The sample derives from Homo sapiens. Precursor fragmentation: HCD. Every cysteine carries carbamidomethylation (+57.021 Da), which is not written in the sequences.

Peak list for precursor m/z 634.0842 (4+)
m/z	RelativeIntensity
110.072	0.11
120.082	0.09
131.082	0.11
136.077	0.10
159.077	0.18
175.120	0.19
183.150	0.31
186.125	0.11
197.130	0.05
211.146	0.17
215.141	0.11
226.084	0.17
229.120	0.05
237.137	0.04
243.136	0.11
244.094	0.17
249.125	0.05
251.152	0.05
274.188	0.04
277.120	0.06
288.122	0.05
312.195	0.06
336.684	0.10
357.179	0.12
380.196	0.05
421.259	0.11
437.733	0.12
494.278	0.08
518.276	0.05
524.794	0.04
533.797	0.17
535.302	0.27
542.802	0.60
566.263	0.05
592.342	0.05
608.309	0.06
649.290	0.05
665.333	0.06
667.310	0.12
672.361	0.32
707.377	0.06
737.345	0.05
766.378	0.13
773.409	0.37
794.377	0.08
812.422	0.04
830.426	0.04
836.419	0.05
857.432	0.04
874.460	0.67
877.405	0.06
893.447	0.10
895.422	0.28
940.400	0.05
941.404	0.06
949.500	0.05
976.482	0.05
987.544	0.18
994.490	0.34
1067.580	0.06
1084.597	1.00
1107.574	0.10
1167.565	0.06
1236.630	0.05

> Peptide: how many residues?
22 residues.

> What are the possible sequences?
1. TGEELHVEVLENVPLTTHNFVR (almost certain)

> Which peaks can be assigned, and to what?
- y1, 175.12
- y2, 274.19
- y3, 421.26
- y4, 535.30
- y5, 672.36
- y5++, 336.68
- y6, 773.41
- y7, 874.46
- y7++, 437.73
- y8, 987.54
- y8++, 494.28
- y9, 1084.60
- y9++, 542.80
- y10++, 592.34
- b2, 159.08
- b3, 288.12
- b6, 667.31
- b7, 766.38
- b8, 895.42
- b9, 994.49
- b10, 1107.57
- y4-NH3, 518.28
- y7-NH3, 857.43
- y9-NH3, 1067.58
- y9-H2O++, 533.80
- b8-H2O, 877.41
- b9-H2O, 976.48
- a2, 131.08
- internal PL-CO, 183.15
- internal VP, 197.13
- internal PL, 211.15
- internal LT, 215.14
- internal EN-H2O, 226.08
- internal VE, 229.12
- internal HV, 237.14
- internal EL, 243.14
- internal EN, 244.09
- internal LH, 251.15
- internal PLT, 312.20
- internal LEN, 357.18
- internal ELH, 380.20
- immonium H, 110.07
- immonium F, 120.08

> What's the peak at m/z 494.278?
Identity of m/z 494.278: y8++ - the last 8 residues (LTTHNFVR), charge 2+.

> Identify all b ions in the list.
b2, b3, b6, b7, b8, b9 and b10.

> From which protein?
Serine/threonine-protein kinase B-raf (BRAF, P15056), residues 218 to 239.